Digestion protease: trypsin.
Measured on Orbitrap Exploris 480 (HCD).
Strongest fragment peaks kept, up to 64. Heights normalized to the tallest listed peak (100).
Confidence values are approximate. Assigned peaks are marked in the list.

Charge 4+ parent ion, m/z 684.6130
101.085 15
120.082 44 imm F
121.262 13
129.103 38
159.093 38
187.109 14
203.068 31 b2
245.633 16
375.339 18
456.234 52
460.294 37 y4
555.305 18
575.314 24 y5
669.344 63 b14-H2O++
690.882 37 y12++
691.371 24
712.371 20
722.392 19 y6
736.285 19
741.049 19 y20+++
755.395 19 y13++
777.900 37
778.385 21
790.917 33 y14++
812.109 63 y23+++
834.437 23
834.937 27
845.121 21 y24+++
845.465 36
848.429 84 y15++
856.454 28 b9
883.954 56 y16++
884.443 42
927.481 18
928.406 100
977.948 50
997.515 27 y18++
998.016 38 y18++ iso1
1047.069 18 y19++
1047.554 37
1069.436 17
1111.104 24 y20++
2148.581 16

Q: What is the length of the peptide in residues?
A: 26 residues.

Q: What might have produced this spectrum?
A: SDVGGVKVNLADAEAVRNAFFDITAR
How sure: confident, 99%
Could also be: nothing close